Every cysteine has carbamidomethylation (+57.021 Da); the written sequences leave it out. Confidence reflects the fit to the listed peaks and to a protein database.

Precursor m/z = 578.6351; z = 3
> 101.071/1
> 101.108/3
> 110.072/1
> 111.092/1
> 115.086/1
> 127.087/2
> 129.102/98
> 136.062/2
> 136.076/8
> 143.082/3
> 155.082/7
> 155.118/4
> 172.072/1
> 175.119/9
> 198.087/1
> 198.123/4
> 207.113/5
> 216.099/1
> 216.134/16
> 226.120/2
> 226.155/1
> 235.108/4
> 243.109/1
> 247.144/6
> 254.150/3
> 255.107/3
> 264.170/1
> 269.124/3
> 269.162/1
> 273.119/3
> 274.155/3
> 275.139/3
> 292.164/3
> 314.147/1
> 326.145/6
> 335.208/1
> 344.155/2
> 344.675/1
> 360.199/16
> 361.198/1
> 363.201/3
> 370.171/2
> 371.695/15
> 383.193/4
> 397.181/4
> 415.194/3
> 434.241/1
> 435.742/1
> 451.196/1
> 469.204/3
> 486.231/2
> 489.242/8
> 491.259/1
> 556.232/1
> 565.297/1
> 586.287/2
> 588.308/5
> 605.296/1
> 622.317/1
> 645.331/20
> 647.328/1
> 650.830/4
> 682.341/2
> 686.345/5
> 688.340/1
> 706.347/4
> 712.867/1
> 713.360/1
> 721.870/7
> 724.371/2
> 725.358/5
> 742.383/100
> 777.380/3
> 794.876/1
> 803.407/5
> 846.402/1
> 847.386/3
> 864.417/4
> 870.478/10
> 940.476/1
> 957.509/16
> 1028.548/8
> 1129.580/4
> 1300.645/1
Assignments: 175.119 = y1+; 360.199 = y3+; 489.242 = y4+; 588.308 = y5+; 645.331 = y6+; 742.383 = y7+; 371.695 = y7++; 870.478 = y8+; 435.742 = y8++; 957.509 = y9+; 1028.548 = y10+; 1129.580 = y11+; 565.297 = y11++; 622.317 = y12++; 1300.645 = y13+; 650.830 = y13++; 686.345 = y14++; 721.870 = y15++; 803.407 = y16++; 292.164 = b2+; 363.201 = b3+; 434.241 = b4+; 491.259 = b5+; 605.296 = b6+; 706.347 = b7+; 777.380 = b8+; 864.417 = b9+; 724.371 = y7-H2O+; 725.358 = y7-NH3+; 940.476 = y9-NH3+; 712.867 = y15-H2O++; 713.360 = y15-NH3++; 794.876 = y16-NH3++; 274.155 = b2-H2O+; 275.139 = b2-NH3+; 688.340 = b7-H2O+; 344.675 = b7-H2O++; 846.402 = b9-H2O+; 847.386 = b9-NH3+; 101.108 = a1+; 264.170 = a2+; 335.208 = a3+; 115.086 = internal AA-CO; 127.087 = internal PG-CO; 143.082 = internal AA; 155.082 = internal PG; 172.072 = internal GN; 198.087 = internal NT-H2O; 198.123 = internal SK-H2O; 207.113 = internal YA-CO; 216.099 = internal NT; 216.134 = internal SK; 226.155 = internal KP; 235.108 = internal YA; 243.109 = internal AGN; 254.150 = internal PGV; 255.107 = internal GNT-H2O; 273.119 = internal GNT; 314.147 = internal AAGN; 344.155 = internal AGNT; 383.193 = internal PGVE; 101.071 = Q immonium; 136.076 = Y immonium
Likeliest peptide: KYAAGNTASKPGVEGQR (99%)
Modifications: none
Formula: C73H120N24O25
Error: -1.3 ppm
Share of listed intensity explained: 71%
Cleavages seen: 15 of 16
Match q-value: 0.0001

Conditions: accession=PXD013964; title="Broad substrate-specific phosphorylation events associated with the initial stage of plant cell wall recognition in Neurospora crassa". The sample was taken from Neurospora crassa. Proteolysis: trypsin. Acquired on Q Exactive.